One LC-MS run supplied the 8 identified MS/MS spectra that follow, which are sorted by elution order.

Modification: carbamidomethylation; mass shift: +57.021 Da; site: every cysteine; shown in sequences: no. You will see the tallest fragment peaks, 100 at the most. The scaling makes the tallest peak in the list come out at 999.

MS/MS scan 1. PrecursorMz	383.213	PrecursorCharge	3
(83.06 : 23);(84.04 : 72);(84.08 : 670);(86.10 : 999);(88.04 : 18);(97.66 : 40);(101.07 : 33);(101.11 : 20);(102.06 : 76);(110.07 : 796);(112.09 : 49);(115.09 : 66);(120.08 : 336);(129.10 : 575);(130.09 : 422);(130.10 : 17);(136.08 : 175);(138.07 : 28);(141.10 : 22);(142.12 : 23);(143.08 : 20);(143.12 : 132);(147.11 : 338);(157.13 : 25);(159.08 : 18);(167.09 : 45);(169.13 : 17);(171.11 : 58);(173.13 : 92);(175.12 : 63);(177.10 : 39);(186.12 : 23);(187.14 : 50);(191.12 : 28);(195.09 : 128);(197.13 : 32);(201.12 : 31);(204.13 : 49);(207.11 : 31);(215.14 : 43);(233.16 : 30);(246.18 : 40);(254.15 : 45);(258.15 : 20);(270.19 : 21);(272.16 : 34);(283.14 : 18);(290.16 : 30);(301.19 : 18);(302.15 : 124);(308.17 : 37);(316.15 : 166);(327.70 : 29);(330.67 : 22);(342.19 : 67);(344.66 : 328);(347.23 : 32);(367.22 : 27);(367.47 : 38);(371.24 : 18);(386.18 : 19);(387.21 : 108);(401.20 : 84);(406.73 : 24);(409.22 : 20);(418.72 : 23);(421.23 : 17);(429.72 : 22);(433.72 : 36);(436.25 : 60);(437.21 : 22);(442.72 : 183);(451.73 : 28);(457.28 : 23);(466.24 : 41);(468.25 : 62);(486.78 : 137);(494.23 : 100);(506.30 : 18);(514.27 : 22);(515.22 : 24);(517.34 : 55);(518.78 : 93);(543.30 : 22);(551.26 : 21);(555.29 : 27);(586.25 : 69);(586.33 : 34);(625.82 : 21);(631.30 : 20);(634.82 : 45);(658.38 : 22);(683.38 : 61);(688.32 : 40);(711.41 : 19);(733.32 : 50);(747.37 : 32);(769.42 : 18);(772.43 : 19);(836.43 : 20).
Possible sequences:
  HGLEGHGITVK 99%
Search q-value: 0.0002 | Order taken from the database: H1-G2
Explained peaks:
mz,ion
84.04,imm(E-H2O)
84.08,imm(K-NH3)
86.10,imm(L/I)
101.11,imm(K)
102.06,imm(E)
110.07,imm(H)
129.10,y(1)-H2O
130.09,y(1)-NH3
143.12,int GL-CO
147.11,y(1)
167.09,a(2)
171.11,int GL
173.13,int TV-CO
187.14,int IT-CO
195.09,b(2)
197.13,int IT-H2O
201.12,int TV
215.14,int IT
246.18,y(2)
254.15,int GIT-H2O
272.16,int GIT
290.16,b(3)-H2O
308.17,b(3)
316.15,b(6)++
327.70,y(6)++
344.66,b(7)++
347.23,y(3)
401.20,b(8)++
437.21,b(4)
442.72,b(9)-H2O++
451.73,b(9)++
466.24,a(5)
494.23,b(5)
517.34,y(5)
631.30,b(6)
688.32,b(7)
711.41,y(7)

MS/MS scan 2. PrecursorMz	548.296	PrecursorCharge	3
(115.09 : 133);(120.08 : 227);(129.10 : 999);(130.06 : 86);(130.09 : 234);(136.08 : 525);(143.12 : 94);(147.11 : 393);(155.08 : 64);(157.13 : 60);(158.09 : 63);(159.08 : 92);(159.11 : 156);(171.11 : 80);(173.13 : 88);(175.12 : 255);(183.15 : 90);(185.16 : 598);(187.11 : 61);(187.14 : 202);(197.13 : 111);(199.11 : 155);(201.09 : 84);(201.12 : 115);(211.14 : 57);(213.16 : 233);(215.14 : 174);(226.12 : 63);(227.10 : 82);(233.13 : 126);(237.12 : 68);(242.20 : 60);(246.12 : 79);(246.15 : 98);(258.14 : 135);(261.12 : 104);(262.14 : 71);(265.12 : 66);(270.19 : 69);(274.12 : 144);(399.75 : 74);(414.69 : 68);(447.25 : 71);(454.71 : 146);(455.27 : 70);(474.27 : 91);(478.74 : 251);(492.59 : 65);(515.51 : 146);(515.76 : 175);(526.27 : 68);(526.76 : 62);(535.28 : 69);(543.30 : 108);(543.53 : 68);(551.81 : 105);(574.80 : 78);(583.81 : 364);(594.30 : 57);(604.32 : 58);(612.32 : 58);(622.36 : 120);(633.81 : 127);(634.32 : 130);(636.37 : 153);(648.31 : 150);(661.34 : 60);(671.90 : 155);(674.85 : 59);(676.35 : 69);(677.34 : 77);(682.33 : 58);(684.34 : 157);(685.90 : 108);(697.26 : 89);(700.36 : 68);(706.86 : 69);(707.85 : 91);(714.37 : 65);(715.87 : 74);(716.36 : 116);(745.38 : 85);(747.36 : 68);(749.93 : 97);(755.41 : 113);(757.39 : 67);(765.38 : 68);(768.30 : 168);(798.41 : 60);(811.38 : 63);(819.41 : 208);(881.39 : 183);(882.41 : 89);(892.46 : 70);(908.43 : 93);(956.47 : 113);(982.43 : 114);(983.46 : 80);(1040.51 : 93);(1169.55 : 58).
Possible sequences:
  IVYTPLHGTGGRPM[+15.9949]K 99%
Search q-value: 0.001 | Order taken from the database: I1-V2, Y3-T4, G8-T9, G11-M14
Explained peaks:
mz,ion
129.10,y(1)-H2O
130.09,y(1)-NH3
136.08,imm(Y)
147.11,y(1)
185.16,a(2)
213.16,b(2)
478.74,y(9)++
526.76,y(10)-NH3++
535.28,y(10)++
551.81,y(11)-CH4SO++
574.80,y(11)-H2O++
583.81,y(11)++
604.32,y(5)
661.34,y(6)
706.86,y(13)-H2O++
715.87,y(13)++
716.36,y(13)++ 13C
755.41,y(8)-CH4SO
819.41,y(8)
956.47,y(9)

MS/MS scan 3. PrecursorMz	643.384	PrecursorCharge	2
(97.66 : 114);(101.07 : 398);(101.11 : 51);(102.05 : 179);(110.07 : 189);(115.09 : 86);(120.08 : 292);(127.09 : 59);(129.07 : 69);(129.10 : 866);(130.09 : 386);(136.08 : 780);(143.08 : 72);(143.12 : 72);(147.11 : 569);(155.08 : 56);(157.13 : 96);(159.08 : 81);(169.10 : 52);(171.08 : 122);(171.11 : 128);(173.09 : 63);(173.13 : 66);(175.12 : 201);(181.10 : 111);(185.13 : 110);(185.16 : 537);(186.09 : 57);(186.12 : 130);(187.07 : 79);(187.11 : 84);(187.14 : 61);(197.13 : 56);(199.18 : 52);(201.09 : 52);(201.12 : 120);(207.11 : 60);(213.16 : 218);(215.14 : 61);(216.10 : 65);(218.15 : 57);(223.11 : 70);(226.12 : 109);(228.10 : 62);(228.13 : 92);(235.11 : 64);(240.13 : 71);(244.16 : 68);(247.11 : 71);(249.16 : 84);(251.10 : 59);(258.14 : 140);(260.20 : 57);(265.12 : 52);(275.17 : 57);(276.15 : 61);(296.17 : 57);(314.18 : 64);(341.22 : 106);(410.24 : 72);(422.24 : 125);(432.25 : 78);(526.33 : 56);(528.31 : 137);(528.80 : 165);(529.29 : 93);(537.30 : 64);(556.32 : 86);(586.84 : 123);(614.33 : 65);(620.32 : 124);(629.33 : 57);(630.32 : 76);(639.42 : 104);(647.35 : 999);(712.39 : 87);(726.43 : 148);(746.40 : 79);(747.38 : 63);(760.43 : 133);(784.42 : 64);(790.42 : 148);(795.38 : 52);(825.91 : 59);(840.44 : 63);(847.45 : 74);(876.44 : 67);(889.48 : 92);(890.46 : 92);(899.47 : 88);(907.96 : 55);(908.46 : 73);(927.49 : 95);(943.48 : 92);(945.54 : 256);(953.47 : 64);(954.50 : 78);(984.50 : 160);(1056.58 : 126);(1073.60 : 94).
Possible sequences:
  IVQGKIPQFQK 99%
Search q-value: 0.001 | Order taken from the database: G4-K5, P7-Q8
Explained peaks:
mz,ion
101.07,imm(Q)
101.11,imm(K)
120.08,imm(F)
129.10,y(1)-H2O
130.09,y(1)-NH3
147.11,y(1)
185.16,a(2)
213.16,b(2)
258.14,y(2)-NH3
275.17,y(2)
314.18,int QGK
341.22,b(3)
422.24,y(3)
526.33,b(5)
528.80,y(9)-NH3++
537.30,y(9)++
586.84,y(10)++
630.32,y(5)-NH3
639.42,b(6)
647.35,y(5)
760.43,y(6)
945.54,y(8)
1056.58,y(9)-NH3
1073.60,y(9)

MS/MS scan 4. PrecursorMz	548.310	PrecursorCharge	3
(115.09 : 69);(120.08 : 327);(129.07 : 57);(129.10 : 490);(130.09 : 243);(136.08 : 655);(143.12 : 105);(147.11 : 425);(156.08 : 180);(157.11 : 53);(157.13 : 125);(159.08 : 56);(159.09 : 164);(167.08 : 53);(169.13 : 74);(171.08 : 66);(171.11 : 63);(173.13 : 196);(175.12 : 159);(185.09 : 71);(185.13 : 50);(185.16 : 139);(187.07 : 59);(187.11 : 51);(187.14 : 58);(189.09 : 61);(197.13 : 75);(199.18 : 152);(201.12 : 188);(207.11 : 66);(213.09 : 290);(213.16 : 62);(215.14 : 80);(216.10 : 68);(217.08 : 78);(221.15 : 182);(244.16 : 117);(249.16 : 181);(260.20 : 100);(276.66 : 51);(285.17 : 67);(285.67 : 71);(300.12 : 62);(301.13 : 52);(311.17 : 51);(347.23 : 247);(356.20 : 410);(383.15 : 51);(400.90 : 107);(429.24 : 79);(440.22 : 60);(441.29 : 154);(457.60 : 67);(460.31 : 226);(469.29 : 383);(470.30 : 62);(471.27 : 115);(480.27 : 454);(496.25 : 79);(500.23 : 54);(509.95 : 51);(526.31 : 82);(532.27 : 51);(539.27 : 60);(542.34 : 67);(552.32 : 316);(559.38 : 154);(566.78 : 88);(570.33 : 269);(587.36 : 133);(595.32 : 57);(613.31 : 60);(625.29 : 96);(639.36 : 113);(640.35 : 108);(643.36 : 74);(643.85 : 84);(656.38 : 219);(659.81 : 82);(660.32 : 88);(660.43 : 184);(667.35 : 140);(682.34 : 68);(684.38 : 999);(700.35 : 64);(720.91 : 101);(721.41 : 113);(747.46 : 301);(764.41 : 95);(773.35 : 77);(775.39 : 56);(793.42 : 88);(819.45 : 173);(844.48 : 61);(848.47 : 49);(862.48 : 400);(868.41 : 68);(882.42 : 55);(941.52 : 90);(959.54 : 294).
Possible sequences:
  RQAITNPDSTVISIK 99%
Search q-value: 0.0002 | Order taken from the database: R1-Q2
Explained peaks:
mz,ion
129.10,y(1)-H2O
130.09,y(1)-NH3
147.11,y(1)
157.13,int AI-CO
171.08,int ST-H2O
173.13,int TV-CO
185.09,int PD-CO
185.13,int AI
185.16,int VI-CO
187.14,int IT-CO
189.09,int ST
197.13,int IT-H2O
201.12,int TV
213.09,int PD
213.16,int VI
215.14,int IT
216.10,int TN
260.20,y(2)
276.66,b(5)-H2O++
285.17,b(2)
285.67,b(5)++
300.12,int PDS
347.23,y(3)
356.20,b(3)
440.22,b(8)-NH3++
441.29,a(4)
460.31,y(4)
469.29,b(4)
471.27,y(9)-H2O++
480.27,y(9)++
542.34,a(5)
552.32,b(5)-H2O
559.38,y(5)
570.33,b(5)
656.38,a(6)
660.43,y(6)
667.35,b(6)-NH3
684.38,b(6)
747.46,y(7)
844.48,y(8)-H2O
862.48,y(8)
941.52,y(9)-H2O
959.54,y(9)

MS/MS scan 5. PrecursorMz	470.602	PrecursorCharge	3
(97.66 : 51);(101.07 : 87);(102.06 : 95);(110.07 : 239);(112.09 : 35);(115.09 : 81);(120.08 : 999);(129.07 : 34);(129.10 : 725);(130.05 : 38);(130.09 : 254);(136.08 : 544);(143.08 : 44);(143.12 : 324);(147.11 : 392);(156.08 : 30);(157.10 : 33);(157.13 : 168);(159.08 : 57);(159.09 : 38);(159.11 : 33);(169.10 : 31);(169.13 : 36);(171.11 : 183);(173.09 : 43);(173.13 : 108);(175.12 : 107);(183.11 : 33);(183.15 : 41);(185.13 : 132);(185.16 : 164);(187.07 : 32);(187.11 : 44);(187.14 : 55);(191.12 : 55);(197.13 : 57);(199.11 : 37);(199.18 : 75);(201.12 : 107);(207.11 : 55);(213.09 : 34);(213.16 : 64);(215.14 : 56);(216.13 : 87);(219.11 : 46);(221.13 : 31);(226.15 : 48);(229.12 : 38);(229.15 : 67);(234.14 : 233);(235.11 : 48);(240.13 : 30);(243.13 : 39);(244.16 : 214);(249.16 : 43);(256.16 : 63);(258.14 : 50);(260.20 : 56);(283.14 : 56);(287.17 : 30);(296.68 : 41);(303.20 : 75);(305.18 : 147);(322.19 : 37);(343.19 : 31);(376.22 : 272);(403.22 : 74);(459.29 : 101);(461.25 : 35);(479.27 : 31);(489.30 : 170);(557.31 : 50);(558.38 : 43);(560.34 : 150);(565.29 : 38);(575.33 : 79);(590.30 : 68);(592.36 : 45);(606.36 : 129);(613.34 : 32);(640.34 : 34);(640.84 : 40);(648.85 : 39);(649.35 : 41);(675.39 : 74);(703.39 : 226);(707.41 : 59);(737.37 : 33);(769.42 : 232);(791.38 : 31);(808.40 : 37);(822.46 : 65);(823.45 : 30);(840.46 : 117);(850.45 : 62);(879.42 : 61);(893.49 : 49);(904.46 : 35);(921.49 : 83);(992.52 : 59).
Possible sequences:
  IARFSQFAIAASK 99%
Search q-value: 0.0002 | Order taken from the database: R3-S5
Explained peaks:
mz,ion
101.07,imm(Q)
112.09,imm(R-NH3)
120.08,imm(F)
129.10,y(1)-H2O
130.09,y(1)-NH3
147.11,y(1)
157.13,a(2)
185.13,b(2)
216.13,y(2)-H2O
234.14,y(2)
256.16,int AIA
287.17,y(3)-H2O
305.18,y(3)
343.19,b(6)-H2O++
376.22,y(4)
461.25,b(8)++
489.30,y(5)
557.31,b(5)-H2O
560.34,y(6)
575.33,b(5)
613.34,y(11)++
640.34,y(12)-NH3++
640.84,y(12)-NH3++ 13C
648.85,y(12)++
649.35,y(12)++ 13C
675.39,a(6)
703.39,b(6)
707.41,y(7)
822.46,a(7)
850.45,b(7)
893.49,a(8)
904.46,b(8)-NH3
921.49,b(8)

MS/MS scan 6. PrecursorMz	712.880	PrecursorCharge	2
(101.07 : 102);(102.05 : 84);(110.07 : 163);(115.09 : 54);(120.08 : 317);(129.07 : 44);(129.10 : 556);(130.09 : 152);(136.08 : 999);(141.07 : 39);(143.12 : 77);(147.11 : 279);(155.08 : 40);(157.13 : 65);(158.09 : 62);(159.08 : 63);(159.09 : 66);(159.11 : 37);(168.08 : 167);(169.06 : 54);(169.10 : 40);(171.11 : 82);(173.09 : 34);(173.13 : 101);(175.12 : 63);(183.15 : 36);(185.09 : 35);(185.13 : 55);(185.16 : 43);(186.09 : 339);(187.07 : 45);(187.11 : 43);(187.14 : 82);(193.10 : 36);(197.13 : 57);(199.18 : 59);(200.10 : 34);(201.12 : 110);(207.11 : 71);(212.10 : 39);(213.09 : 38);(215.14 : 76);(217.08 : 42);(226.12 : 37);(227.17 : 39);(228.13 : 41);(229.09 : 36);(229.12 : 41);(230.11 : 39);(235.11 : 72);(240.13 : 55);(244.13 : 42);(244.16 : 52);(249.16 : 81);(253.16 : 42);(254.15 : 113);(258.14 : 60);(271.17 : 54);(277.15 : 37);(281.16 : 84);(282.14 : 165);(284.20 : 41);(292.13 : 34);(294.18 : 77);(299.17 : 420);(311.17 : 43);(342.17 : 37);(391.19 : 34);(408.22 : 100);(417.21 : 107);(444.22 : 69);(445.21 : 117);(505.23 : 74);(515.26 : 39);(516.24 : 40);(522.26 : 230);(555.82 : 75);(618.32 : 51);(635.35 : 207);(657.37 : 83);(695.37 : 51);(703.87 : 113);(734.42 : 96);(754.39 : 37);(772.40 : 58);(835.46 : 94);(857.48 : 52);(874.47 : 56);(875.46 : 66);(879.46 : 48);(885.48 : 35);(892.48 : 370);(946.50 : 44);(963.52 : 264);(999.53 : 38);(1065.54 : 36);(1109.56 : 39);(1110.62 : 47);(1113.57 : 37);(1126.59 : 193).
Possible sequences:
  QGIYAGTVINNFK 99%
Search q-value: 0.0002 | Order taken from the database: Q1-G2
Explained peaks:
mz,ion
101.07,a(1)
120.08,imm(F)
129.07,int AG
129.10,y(1)-H2O
130.09,y(1)-NH3
136.08,imm(Y)
141.07,int GT-H2O
143.12,int GI-CO
147.11,y(1)
158.09,a(2)
159.08,int GT
168.08,b(2)-H2O
169.06,b(2)-NH3
171.11,int GI
173.13,int TV-CO
186.09,b(2)
201.12,int TV
207.11,int YA-CO
212.10,int AGT-H2O
228.13,int IN
229.09,int NN
230.11,int AGT
235.11,int YA
240.13,int GTV-H2O
258.14,int GTV
271.17,a(3)
277.15,y(2)-NH3
281.16,b(3)-H2O
282.14,b(3)-NH3
292.13,int YAG
294.18,y(2)
299.17,b(3)
391.19,y(3)-NH3
408.22,y(3)
444.22,b(4)-H2O
445.21,b(4)-NH3
505.23,y(4)-NH3
515.26,b(5)-H2O
516.24,b(5)-NH3
522.26,y(4)
618.32,y(5)-NH3
635.35,y(5)
703.87,parent-H2O++
734.42,y(6)
772.40,b(8)-H2O
835.46,y(7)
874.47,y(8)-H2O
875.46,y(8)-NH3
885.48,b(9)-H2O
892.48,y(8)
946.50,y(9)-NH3
963.52,y(9)
999.53,b(10)-H2O
1109.56,y(10)-NH3
1113.57,b(11)-H2O
1126.59,y(10)

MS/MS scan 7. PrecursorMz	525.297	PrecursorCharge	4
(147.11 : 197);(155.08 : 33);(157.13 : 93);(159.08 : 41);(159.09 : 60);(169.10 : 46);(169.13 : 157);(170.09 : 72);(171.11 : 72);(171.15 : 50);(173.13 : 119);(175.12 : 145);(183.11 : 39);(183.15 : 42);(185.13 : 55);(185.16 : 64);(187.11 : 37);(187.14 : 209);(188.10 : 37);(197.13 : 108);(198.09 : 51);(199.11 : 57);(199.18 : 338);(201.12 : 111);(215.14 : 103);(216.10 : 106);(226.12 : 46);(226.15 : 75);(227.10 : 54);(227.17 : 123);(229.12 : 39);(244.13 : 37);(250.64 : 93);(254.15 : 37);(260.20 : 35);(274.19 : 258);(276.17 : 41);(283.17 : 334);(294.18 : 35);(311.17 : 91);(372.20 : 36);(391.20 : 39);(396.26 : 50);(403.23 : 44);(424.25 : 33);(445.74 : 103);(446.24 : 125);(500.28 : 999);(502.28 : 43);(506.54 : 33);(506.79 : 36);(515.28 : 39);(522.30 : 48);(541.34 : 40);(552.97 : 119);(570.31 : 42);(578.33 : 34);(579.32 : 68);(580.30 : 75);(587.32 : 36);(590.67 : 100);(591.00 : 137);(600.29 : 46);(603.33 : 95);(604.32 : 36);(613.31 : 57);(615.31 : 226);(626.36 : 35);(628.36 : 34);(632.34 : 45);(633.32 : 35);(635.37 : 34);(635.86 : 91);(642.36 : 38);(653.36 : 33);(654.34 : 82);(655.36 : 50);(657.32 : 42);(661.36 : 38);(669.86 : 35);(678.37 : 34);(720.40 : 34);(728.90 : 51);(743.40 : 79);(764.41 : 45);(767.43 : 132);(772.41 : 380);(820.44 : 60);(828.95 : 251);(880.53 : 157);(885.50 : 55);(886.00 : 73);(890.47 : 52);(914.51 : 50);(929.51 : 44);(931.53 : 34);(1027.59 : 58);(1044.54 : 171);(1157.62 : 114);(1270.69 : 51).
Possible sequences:
  GGTILLSARLPEFKDPEVR 99%
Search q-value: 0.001 | Order taken from the database: G1-T3, A8-E12
Explained peaks:
mz,ion
175.12,y(1)
188.10,a(3)
198.09,b(3)-H2O
216.10,b(3)
250.64,y(4)++
274.19,y(2)
311.17,b(4)-H2O
372.20,y(6)++
391.20,int FKD
403.23,y(3)
424.25,b(5)-H2O
445.74,y(7)++
500.28,y(4)
515.28,y(13)+++
552.97,y(14)+++
590.67,y(15)+++
591.00,y(15)+++ 13C
615.31,y(5)
628.36,y(16)+++
728.90,y(12)++
743.40,y(6)
772.41,y(13)++
820.44,y(14)-NH3++
828.95,y(14)++
885.50,y(15)++
886.00,y(15)++ 13C
890.47,y(7)

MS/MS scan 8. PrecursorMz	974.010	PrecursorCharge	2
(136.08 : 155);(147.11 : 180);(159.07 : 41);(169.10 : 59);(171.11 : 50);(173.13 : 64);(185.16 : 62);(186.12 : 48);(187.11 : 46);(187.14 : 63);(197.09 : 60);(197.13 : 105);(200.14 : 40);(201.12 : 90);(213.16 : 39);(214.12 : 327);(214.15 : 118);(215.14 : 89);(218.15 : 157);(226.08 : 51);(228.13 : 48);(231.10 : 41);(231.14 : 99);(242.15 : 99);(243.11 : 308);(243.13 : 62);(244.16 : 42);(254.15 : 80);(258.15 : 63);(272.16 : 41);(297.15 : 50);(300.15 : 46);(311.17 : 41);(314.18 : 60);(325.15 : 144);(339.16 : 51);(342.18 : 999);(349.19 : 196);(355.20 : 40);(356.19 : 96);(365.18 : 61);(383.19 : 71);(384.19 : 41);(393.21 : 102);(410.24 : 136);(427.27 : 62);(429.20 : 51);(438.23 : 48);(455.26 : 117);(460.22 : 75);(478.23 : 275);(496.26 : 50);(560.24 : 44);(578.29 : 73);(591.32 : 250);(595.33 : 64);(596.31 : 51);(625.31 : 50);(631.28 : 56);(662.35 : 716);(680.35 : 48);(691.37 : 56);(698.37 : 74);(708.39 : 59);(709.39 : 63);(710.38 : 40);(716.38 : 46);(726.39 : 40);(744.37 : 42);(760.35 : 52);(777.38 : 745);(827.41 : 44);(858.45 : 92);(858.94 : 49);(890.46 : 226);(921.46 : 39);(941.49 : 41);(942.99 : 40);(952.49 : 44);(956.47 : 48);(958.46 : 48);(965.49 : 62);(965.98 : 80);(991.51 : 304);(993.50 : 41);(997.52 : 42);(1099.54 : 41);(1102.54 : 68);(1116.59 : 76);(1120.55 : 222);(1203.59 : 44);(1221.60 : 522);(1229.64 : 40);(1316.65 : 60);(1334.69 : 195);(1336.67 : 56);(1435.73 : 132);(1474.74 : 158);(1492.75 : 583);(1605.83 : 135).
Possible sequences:
  VNQIGTLTETLDAIEMAK 99%
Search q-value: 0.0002 | Order taken from the database: V1-N2
Explained peaks:
mz,ion
147.11,y(1)
159.07,int GT
171.11,int IG
186.12,a(2)
187.14,int TL-CO
197.09,b(2)-NH3
197.13,int TL-H2O
200.14,y(2)-H2O
201.12,y(2)-NH3
214.12,b(2)
214.15,int QI-CO
215.14,int TL
218.15,y(2)
231.10,int TE
242.15,int QI
243.11,int NQ
243.13,int IE
254.15,int IGT-H2O
272.16,int IGT
300.15,int LDA
325.15,b(3)-NH3
342.18,b(3)
349.19,y(3)
356.19,int NQI
427.27,a(4)
429.20,int DAIE
438.23,b(4)-NH3
455.26,b(4)
460.22,y(4)-H2O
478.23,y(4)
496.26,y(9)++
591.32,y(5)
596.31,b(6)-NH3
662.35,y(6)
709.39,b(7)-NH3
760.35,y(7)-NH3
777.38,y(7)
858.45,y(16)-H2O++
858.94,y(16)-NH3++
890.46,y(8)
965.49,parent-NH3++
965.98,parent-NH3++ 13C
991.51,y(9)
1102.54,y(10)-H2O
1120.55,y(10)
1203.59,y(11)-H2O
1221.60,y(11)
1334.69,y(12)
1435.73,y(13)
1474.74,y(14)-H2O
1492.75,y(14)
1605.83,y(15)

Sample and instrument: The peptides come from proteins digested with trypsin. How were the spectra acquired? On Q Exactive Plus, using HCD.